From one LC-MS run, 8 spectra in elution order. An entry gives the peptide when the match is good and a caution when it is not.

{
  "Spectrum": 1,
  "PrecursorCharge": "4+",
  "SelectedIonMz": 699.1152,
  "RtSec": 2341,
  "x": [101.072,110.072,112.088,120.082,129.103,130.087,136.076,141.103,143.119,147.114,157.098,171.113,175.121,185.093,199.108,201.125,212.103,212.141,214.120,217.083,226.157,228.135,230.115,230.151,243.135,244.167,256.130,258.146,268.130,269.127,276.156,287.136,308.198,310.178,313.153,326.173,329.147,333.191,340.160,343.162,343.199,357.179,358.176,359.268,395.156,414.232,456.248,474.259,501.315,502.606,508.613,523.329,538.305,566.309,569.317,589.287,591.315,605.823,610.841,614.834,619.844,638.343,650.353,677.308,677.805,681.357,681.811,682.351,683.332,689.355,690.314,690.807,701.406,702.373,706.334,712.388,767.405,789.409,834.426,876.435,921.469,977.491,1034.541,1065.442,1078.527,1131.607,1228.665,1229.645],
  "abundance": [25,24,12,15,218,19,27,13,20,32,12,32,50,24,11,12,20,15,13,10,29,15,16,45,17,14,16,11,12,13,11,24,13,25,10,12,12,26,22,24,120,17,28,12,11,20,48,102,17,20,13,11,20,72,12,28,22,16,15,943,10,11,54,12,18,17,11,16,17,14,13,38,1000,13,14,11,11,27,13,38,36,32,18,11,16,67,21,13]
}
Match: TKPKPNTPTTATTTTATTTSSIDPTEK via the M+2 peak
Confidence: 90%
Calculated mass: 2790.4135 Da; Residues the ladder does not order: T1-K2, P3-A11, T13-T17, P24-T25
Peak identities: 147.11 y_1+, 276.16 y_2+, 474.26 y_4+, 589.29 y_5+, 702.37 y_6+, 789.41 y_7+, 876.44 y_8+, 977.49 y_9+, 1078.53 y_10+, 230.15 b_2+, 569.32 b_11++, 619.84 b_12++, 129.10 y_1-H2O+, 130.09 y_1-NH3+, 258.15 y_2-H2O+, 456.25 y_4-H2O+, 212.14 b_2-H2O+, 310.18 b_3-NH3+, 610.84 b_12-H2O++

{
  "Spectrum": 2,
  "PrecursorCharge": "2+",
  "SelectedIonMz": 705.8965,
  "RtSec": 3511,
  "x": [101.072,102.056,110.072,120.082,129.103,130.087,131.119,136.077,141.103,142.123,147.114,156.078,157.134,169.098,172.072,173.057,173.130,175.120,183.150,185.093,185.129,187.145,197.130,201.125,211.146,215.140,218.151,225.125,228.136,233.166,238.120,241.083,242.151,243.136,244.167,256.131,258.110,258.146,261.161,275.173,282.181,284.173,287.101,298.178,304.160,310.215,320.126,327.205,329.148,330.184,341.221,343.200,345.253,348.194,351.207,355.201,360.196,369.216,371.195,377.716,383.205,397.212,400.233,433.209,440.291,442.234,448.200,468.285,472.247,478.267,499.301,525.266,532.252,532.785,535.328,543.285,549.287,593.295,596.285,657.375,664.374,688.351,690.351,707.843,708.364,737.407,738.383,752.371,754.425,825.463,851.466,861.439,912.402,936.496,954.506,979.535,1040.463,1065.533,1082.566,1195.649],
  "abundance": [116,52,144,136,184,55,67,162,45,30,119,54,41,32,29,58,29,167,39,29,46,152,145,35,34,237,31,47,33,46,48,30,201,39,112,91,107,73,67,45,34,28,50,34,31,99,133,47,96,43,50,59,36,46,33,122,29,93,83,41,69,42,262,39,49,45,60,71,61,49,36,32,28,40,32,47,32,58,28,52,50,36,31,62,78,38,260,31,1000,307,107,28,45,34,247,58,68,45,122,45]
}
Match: ITLQEAPGTVPAGR via the M+1 peak
Confidence: 99%
Calculated mass: 1408.7674 Da; Residues the ladder does not order: I1-T2, G8-T9, P11-G13
Peak identities: 175.12 y_1+, 400.23 y_4+, 499.30 y_5+, 657.38 y_7+, 754.43 y_8+, 377.72 y_8++, 825.46 y_9+, 954.51 y_10+, 1082.57 y_11+, 1195.65 y_12+, 215.14 b_2+, 383.21 y_4-NH3+, 936.50 y_10-H2O+, 1065.53 y_11-NH3+, 532.79 y_11-H2O++, 197.13 b_2-H2O+, 310.22 b_3-H2O+, 187.15 a_2+, 238.12 internal PGT-H2O, 256.13 internal PGT, 258.15 internal GTV, 298.18 internal TVP, 329.15 internal QEA, 343.20 internal TLQ, 355.20 internal PGTV, 369.22 internal TVPA, 371.20 internal LQE, 442.23 internal LQEA, 101.07 immonium Q, 102.06 immonium E

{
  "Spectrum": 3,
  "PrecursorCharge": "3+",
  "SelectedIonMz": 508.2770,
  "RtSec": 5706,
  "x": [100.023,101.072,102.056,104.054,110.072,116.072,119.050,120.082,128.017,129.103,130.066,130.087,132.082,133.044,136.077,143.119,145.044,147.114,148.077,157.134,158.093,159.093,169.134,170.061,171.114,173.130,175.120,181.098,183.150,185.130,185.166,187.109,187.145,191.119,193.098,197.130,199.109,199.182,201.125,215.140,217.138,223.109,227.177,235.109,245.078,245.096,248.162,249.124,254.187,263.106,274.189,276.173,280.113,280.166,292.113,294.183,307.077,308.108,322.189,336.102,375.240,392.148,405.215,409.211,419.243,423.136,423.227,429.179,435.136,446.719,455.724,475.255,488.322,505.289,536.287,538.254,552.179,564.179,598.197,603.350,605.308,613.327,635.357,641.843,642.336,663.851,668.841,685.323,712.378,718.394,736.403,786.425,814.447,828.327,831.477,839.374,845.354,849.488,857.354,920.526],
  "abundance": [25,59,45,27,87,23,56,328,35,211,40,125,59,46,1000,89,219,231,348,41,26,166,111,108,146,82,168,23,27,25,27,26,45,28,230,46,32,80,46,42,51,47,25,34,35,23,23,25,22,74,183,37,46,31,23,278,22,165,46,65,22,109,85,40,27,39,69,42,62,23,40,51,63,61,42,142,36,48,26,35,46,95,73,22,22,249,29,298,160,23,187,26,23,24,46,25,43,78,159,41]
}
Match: VPTTDVSVVDLTVR and a sodium ion in place of a proton (+21.982 Da), position not fixed by the fragments
Confidence: 40%
Peak identities: 175.12 y_1+, 274.19 y_2+, 375.24 y_3+, 488.32 y_4+, 505.29 y_9++, 663.85 y_12++, 712.38 y_13++, 475.26 y_13+++, 197.13 b_2+, 613.33 b_6+, 158.09 y_1-NH3+, 280.17 b_3-H2O+, 169.13 a_2+

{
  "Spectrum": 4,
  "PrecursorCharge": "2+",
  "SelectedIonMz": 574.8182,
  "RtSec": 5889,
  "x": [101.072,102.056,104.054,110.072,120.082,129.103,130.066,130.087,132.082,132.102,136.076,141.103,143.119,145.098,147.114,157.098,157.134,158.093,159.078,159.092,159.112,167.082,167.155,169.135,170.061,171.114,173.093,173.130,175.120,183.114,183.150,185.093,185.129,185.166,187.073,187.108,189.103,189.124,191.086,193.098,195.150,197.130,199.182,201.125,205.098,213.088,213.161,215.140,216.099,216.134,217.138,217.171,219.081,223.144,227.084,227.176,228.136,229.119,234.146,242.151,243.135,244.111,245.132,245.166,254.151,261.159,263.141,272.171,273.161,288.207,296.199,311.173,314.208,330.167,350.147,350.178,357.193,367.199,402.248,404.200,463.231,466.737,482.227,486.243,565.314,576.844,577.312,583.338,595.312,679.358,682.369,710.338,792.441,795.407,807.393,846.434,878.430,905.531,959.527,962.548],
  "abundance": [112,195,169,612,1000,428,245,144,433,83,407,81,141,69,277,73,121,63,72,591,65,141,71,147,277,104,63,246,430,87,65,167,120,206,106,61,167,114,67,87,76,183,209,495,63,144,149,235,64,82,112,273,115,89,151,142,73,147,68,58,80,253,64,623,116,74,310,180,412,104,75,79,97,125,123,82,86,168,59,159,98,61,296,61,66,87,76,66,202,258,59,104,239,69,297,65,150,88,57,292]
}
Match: WGLINYQVR
Confidence: 98%
Calculated mass: 1147.6138 Da; Mass error: +7.0 ppm; Residues the ladder does not order: Q7-V8
Peak identities: 175.12 y_1+, 402.25 y_3+, 565.31 y_4+, 679.36 y_5+, 792.44 y_6+, 905.53 y_7+, 962.55 y_8+, 244.11 b_2+, 357.19 b_3+, 158.09 y_1-NH3+, 101.07 immonium Q, 136.08 immonium Y, 159.09 immonium W

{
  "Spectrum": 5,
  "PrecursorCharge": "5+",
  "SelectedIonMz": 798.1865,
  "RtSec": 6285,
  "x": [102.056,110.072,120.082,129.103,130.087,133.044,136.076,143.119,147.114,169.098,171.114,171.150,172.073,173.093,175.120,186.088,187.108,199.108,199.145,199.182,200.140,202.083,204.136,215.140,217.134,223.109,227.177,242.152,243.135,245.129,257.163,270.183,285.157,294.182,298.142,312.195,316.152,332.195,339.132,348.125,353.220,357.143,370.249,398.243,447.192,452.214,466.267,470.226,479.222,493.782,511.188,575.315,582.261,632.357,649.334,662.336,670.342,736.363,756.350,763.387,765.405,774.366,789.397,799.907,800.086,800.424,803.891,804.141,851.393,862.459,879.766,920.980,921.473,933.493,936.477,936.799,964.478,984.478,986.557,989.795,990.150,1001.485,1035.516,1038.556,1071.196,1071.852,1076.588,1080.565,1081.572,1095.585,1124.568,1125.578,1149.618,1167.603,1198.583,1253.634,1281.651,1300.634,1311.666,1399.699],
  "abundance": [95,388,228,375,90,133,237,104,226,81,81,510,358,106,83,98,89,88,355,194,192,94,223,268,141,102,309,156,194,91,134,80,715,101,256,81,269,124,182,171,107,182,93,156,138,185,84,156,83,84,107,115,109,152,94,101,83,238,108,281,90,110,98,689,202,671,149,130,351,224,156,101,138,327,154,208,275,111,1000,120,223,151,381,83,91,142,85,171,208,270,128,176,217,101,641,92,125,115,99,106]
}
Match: VVATSDNSPFC(cam)GISNESEHIYGIQFHPEVTHTVQGK via the M+2 peak
Confidence: 75%
Other candidates: VVATSDNSPFC(cam)GISN(deam)ESEHIYGIQFHPEVTHTVQGK via the M+1 peak - 10%
The 1 Da shift has two readings: isotope or deamidation.
Peak identities, assuming the first: 147.11 y_1+, 204.14 y_2+, 332.20 y_3+, 1095.59 y_10+, 920.98 y_16++, 879.77 y_23+++, 936.48 y_25+++, 1071.20 y_28+++, 199.15 b_2+, 270.18 b_3+, 774.37 b_8+, 129.10 y_1-H2O+, 130.09 y_1-NH3+, 187.11 y_2-NH3+, 353.22 b_4-H2O+, 756.35 b_8-H2O+, 171.15 a_2+, 102.06 immonium E, 110.07 immonium H, 120.08 immonium F, 133.04 immonium C(cam), 136.08 immonium Y, 921.47 y_16++ M+1

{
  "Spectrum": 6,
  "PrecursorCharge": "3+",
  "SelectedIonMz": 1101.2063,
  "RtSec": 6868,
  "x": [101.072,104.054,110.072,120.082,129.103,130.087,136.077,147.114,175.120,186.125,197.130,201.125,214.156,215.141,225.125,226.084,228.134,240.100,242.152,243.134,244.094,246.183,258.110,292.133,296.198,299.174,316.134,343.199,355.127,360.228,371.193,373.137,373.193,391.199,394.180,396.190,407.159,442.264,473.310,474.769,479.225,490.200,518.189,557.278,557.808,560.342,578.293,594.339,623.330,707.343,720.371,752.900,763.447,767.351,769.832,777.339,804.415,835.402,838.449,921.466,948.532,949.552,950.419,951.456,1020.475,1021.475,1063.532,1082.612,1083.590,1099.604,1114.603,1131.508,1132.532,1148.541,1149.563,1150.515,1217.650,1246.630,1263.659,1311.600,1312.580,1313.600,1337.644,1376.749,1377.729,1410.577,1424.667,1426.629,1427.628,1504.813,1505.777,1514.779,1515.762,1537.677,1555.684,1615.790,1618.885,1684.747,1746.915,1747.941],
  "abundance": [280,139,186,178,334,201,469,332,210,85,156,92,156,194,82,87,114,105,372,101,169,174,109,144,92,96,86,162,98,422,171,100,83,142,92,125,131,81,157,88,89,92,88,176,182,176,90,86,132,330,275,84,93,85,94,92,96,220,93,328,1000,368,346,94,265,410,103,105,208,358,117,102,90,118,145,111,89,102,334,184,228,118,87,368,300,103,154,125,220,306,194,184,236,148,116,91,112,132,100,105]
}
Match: VTLQLAHGQPSMIQLEQDYQAN(deam)DC(cam)SINVK
Confidence: 65%
Other candidates: VTLQLAHGQPSMIQLEQ(deam)DYQANDC(cam)SINVK - 25%
Too few site-determining ions to place the modification firmly.
Peak identities, assuming the first: 147.11 y_1+, 246.18 y_2+, 360.23 y_3+, 473.31 y_4+, 560.34 y_5+, 720.37 y_6+, 835.40 y_7+, 950.42 y_8+, 1021.48 y_9+, 1312.58 y_11+, 1427.63 y_12+, 1555.68 y_13+, 1684.75 y_14+, 201.13 b_2+, 442.26 b_4+, 763.45 b_7+, 948.53 b_9+, 474.77 b_9++, 1263.66 b_12+, 1376.75 b_13+, 1504.81 b_14+, 752.90 b_14++, 1746.92 b_16+, 129.10 y_1-H2O+, 130.09 y_1-NH3+, 343.20 y_3-NH3+, 1131.51 y_10-H2O+, 1410.58 y_12-NH3+, 1537.68 y_13-H2O+, 769.83 y_13-NH3++, 296.20 b_3-H2O+, 1114.60 b_11-H2O+, 557.81 b_11-H2O++, 1246.63 b_12-NH3+, 623.33 b_12-H2O++, 1132.53 b_20-NH3++, 197.13 internal TL-H2O, 214.16 internal LQ-CO, 215.14 internal TL, 225.13 internal LE-H2O, 228.13 internal IN, 240.10 internal EQ-H2O, 242.15 internal LQ, 243.13 internal LE, 244.09 internal QD, 258.11 internal EQ, 292.13 internal YQ, 316.13 internal PSM, 355.13 internal EQD-H2O, 371.19 internal QLE, 373.14 internal EQD, 373.19 internal MIQ, 407.16 internal QDY, 557.28 internal PSMIQ, 101.07 immonium Q, 104.05 immonium M, 110.07 immonium H, 136.08 immonium Y

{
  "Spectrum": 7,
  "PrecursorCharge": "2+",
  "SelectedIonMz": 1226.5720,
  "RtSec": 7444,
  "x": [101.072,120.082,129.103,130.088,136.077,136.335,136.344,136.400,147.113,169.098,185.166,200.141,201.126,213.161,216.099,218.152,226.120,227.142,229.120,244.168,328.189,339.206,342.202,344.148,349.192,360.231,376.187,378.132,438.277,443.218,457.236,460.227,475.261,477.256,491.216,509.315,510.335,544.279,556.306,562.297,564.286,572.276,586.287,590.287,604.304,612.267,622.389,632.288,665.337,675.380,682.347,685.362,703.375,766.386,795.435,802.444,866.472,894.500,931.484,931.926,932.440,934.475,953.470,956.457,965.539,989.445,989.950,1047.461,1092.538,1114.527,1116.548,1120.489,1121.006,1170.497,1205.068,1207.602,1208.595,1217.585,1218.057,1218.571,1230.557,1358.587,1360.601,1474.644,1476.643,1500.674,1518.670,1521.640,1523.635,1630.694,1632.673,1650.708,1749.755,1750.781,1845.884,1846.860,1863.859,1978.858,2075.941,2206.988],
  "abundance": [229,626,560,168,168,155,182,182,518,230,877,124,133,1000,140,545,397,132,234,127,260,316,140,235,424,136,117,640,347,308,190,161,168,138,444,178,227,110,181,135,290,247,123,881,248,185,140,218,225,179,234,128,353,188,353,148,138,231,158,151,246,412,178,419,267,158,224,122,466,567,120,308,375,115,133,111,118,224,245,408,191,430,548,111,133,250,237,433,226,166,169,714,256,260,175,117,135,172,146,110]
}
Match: VLFDDLVEYEDGTPATTSQMAK + a sodium ion in place of a proton (+21.982 Da) (site open)
Confidence: 90%
Peak identities: 147.11 y_1+, 218.15 y_2+, 349.19 y_3+, 477.26 y_4+, 564.29 y_5+, 665.34 y_6+, 766.39 y_7+, 934.48 y_9+, 1092.54 y_11+, 1358.59 y_13+, 1521.64 y_14+, 1650.71 y_15+, 1749.76 y_16+, 931.93 y_17++, 989.45 y_18++, 1120.49 y_20++, 213.16 b_2+, 360.23 b_3+, 475.26 b_4+, 590.29 b_5+, 703.38 b_6+, 802.44 b_7+, 931.48 b_8+, 1360.60 b_11+, 1518.67 b_13+, 129.10 y_1-H2O+, 130.09 y_1-NH3+, 200.14 y_2-H2O+, 201.13 y_2-NH3+, 460.23 y_4-NH3+, 1632.67 y_15-H2O+, 572.28 b_5-H2O+, 685.36 b_6-H2O+, 1500.67 b_13-H2O+, 185.17 a_2+, 675.38 a_6+, 1217.59 parent-H2O++, 1218.06 parent-NH3++, 169.10 internal PA, 216.10 internal SQ, 229.12 internal DL, 328.19 internal DLV, 342.20 internal LVE, 344.15 internal DDL, 376.19 internal LFD, 378.13 internal FDD, 443.22 internal DDLV, 457.24 internal DLVE, 491.22 internal LFDD, 586.29 internal PATTSQ, 101.07 immonium Q, 120.08 immonium F, 136.08 immonium Y, 989.95 y_18++ M+1

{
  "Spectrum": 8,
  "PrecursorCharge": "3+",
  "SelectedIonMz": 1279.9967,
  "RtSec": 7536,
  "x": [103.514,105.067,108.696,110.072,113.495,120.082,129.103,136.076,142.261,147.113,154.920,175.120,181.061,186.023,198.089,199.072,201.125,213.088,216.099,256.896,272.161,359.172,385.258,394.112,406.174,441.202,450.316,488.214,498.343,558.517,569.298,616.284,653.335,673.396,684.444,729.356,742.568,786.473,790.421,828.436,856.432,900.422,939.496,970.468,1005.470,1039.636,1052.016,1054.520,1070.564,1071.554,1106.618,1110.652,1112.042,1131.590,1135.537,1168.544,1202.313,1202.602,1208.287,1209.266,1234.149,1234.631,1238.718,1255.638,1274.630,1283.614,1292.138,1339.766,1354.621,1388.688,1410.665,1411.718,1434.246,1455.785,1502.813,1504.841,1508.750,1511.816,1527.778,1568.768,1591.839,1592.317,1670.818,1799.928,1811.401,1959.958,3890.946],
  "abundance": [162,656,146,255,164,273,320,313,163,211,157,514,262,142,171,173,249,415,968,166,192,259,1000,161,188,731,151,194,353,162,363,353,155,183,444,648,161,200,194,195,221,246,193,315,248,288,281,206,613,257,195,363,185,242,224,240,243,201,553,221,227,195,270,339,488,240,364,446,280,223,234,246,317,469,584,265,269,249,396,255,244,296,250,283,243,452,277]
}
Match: SQPDLDKWTAIDKEHIN(deam)DDIYTQANQISVIPLR
Confidence: 45%
Other candidates: SQPDLDKWTAIDKEHINDDIYTQANQISVIPLR via the M+1 peak - 45%
The 1 Da shift has two readings: isotope or deamidation.
Peak identities, assuming the first: 175.12 y_1+, 385.26 y_3+, 498.34 y_4+, 684.44 y_6+, 1039.64 y_9+, 1110.65 y_10+, 1238.72 y_11+, 1339.77 y_12+, 1502.81 y_13+, 1234.63 y_21++, 1292.14 y_22++, 1527.78 y_26++, 1591.84 y_27++, 1208.29 y_31+++, 216.10 b_2+, 970.47 b_8+, 1255.64 b_11+, 1054.52 b_18++, 1168.54 b_20++, 1670.82 b_29++, 198.09 b_2-H2O+, 199.07 b_2-NH3+, 1568.77 b_27-H2O++, 359.17 internal WTA, 441.20 internal PDLD, 569.30 internal PDLDK, 110.07 immonium H, 136.08 immonium Y

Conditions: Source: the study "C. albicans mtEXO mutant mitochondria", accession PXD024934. Biological source: Candida albicans. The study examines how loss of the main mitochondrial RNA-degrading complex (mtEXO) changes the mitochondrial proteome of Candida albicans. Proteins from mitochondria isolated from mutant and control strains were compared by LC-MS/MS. Conditions of this sample: material: isolated mitochondria; extract: FASP trypsin digest. The digestion used trypsin. Fragmentation: HCD; instrument: LTQ Orbitrap Elite.